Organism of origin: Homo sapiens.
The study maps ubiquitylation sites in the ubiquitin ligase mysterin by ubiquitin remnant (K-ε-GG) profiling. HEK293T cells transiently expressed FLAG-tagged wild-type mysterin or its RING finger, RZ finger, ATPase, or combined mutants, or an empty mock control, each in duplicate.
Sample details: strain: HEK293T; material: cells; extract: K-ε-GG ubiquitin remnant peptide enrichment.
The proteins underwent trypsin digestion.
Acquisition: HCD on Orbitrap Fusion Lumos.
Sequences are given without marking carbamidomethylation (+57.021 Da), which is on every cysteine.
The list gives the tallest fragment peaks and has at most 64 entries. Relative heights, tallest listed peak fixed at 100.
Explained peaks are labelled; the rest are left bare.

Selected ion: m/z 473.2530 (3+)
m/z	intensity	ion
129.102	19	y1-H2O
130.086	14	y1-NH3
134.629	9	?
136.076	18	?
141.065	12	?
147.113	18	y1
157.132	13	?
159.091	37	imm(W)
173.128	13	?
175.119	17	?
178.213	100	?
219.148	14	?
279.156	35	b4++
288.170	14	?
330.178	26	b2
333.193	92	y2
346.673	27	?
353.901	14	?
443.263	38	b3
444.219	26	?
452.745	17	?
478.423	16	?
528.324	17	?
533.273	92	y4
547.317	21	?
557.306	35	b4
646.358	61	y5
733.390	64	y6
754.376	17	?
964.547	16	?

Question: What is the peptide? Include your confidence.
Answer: K[+114.0429]SLNQSLAEWK (confident)

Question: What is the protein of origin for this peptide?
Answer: Sodium/potassium-transporting ATPase subunit beta-3 (ATP1B3, P54709), residues 7 to 17.

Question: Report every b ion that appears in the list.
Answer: b2, b3 and b4.

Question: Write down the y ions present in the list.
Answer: y1, y2, y4, y5 and y6.